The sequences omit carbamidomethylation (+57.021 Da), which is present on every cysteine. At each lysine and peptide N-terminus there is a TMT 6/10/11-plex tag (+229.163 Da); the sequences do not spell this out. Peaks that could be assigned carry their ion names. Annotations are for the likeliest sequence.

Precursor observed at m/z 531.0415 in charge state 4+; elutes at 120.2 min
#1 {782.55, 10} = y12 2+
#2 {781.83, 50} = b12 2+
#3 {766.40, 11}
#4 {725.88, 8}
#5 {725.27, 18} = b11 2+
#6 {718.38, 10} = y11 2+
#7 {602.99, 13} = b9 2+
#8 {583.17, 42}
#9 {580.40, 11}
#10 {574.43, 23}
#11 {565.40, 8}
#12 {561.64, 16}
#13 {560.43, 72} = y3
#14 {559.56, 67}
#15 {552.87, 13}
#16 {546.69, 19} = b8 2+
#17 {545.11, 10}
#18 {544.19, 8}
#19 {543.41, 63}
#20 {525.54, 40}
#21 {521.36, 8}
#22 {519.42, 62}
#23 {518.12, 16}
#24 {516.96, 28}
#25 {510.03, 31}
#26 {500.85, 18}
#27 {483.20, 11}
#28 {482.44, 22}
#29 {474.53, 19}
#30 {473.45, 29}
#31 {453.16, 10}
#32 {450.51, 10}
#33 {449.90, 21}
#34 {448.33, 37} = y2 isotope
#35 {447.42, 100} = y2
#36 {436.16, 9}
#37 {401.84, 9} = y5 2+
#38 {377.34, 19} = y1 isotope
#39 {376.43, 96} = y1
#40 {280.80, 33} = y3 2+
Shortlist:
#1 NLTEEM(+15.99)AGLDEIIAK (99%)
Chemical formula: C86[13C]8H159N19[15N]2O31S | Explained intensity: 44% | Cleavages seen: 9 of 14 | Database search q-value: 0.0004 | Protein match: Myosin-6 (Myh6, Q02566) | Residues: 979-993 | Order not fixed by the main ion series: N1-T3, E5-G8

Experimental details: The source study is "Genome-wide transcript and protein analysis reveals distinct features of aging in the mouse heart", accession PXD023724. The sample derives from Mus musculus. Sample conditions: strain: Diversity Outbred; material: heart; mixed in run: 10 mice of ages 6, 12 and 18 months, both sexes. Enzymatic digestion was performed using trypsin. Instrument: Orbitrap Fusion; fragmentation: CID. Fragment m/z values are accurate only to about 0.5.